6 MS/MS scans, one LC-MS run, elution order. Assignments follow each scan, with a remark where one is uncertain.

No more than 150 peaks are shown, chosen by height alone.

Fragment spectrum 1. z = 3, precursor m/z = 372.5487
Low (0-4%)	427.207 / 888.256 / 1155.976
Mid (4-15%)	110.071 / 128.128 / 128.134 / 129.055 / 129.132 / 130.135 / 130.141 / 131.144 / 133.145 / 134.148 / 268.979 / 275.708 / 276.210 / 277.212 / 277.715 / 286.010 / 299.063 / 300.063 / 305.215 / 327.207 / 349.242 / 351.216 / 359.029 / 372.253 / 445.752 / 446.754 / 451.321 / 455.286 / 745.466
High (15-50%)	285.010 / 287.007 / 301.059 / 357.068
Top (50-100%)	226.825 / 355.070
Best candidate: no reliable match
Observed mass: 1114.624 Da

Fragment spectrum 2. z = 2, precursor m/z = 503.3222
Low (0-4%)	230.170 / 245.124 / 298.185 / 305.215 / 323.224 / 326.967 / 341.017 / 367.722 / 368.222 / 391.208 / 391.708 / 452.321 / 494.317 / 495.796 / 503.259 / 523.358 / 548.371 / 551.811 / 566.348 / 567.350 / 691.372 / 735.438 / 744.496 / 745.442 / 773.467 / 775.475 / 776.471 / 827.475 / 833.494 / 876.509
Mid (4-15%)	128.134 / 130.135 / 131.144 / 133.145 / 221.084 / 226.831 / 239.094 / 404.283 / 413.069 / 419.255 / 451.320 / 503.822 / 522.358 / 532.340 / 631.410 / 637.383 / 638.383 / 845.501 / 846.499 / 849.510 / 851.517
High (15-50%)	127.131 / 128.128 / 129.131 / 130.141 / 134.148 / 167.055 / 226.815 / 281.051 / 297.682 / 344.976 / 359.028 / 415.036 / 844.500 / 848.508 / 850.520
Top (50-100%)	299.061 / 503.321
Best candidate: no reliable match
Observed mass: 1004.630 Da

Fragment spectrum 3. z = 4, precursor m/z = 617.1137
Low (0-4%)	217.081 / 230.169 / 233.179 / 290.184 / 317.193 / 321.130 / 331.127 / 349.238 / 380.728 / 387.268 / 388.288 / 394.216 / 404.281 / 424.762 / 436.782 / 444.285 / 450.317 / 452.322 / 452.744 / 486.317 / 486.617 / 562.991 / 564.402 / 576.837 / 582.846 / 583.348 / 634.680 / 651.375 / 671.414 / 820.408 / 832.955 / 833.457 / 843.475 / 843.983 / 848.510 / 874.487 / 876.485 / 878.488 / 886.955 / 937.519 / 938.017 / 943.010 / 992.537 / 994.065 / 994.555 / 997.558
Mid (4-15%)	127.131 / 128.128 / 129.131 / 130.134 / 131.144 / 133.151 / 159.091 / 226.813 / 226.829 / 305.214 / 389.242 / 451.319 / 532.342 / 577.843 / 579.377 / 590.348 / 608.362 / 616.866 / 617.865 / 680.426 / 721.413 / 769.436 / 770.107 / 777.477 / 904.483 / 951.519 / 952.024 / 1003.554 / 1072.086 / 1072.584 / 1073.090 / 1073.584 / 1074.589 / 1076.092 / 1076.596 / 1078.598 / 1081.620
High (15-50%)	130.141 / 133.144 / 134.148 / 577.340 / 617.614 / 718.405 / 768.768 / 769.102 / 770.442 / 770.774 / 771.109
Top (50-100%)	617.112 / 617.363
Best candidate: [+304.2071]-RLNLAVTNDRVESELK[+304.2071]
Assignment confidence: 0.90
Calculated mass: 2464.4259 Da; Protein's organism: Bdellovibrio bacteriovorus; Observed mass: 2464.426 Da
Assigned peaks: tag reporter at 127.13 | tag reporter at 128.13 | tag reporter at 129.13 | tag reporter at 130.13 | tag reporter at 130.14 | tag reporter at 131.14 | tag reporter at 133.14 | tag reporter at 133.15 | tag reporter at 134.15 | whole tag at 305.21 | b5++ at 436.78 | y1 at 451.32 | y1 iso1 at 452.32 | b6++ at 486.32 | b10+++ at 486.62 | y2 at 564.40 | y7++ at 582.85 | y7++ iso1 at 583.35 | precursor++++ at 617.11 | precursor++++ iso1 at 617.36 | precursor++++ iso2 at 617.61 | precursor++++ iso3 at 617.87 | b14+++ at 634.68 | b9++ at 651.38 | b3-NH3 at 671.41 | b11-NH3++ at 770.44 | y12++ at 832.96 | y12++ iso1 at 833.46 | b12++ at 843.48 | b12++ iso1 at 843.98 | b13-NH3++ at 878.49 | y14-H2O++ at 937.52 | y14-H2O++ iso1 at 938.02 | b14-NH3++ at 943.01 | b14++ at 951.52 | b14++ iso1 at 952.02 | y15-NH3++ at 994.56

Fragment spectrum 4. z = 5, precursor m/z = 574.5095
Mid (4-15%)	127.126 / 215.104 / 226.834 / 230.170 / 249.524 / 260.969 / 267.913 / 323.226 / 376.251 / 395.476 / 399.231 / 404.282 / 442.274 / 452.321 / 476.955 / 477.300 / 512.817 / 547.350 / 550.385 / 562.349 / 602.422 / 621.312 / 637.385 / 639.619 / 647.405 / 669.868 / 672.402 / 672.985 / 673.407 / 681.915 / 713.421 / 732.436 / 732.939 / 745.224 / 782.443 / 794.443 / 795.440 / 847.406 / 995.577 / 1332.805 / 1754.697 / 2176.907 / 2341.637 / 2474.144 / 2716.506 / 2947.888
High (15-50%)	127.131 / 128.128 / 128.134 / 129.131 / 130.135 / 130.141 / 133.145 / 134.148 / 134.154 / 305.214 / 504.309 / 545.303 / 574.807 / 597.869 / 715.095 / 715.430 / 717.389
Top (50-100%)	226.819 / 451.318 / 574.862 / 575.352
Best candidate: no confident match
Observed mass: 2867.511 Da

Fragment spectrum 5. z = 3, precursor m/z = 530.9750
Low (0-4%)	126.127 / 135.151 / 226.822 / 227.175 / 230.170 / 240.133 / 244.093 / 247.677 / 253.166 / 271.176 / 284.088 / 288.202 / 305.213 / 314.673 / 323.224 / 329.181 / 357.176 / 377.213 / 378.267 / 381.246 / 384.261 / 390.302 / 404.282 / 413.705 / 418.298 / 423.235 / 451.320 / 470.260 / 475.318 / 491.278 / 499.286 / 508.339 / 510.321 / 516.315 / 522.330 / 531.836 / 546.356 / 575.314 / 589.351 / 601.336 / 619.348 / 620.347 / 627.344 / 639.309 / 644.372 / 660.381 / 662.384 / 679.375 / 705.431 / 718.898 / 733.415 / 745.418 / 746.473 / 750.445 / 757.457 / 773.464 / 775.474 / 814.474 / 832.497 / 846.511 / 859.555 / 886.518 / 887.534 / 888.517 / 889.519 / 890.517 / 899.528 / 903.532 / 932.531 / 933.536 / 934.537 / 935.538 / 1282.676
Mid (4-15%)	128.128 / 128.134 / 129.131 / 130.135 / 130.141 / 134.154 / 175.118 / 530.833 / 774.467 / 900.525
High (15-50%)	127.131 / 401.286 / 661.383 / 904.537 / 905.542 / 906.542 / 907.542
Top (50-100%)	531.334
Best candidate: [+304.2071]-VQGSGLGLALSER
Assignment confidence: 0.80
Observed mass: 1589.903 Da
Assigned peaks: tag reporter at 126.13 | tag reporter at 127.13 | tag reporter at 128.13 | tag reporter at 128.13 | tag reporter at 129.13 | tag reporter at 130.14 | tag reporter at 130.14 | tag reporter at 134.15 | tag reporter at 135.15 | y1 at 175.12 | whole tag at 305.21 | b1 at 404.28 | y5 at 575.31 | b5 at 733.42 | y7 at 745.42

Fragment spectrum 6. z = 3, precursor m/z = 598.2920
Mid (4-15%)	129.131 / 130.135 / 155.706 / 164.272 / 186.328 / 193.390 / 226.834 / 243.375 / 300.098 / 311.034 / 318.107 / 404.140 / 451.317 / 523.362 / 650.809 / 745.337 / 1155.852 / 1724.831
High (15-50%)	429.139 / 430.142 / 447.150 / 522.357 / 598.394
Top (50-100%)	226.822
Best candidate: unidentified
Observed mass: 1791.854 Da

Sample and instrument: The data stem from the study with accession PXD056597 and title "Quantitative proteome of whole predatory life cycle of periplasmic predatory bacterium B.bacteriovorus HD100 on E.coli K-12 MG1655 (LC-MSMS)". The sample comes from Bdellovibrio bacteriovorus HD100. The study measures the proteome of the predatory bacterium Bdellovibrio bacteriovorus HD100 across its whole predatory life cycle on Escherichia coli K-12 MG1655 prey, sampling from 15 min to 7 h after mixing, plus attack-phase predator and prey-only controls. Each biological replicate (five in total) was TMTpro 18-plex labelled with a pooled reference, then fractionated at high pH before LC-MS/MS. Enzymatic digestion was performed using trypsin. Spectrometer: Orbitrap Fusion Lumos.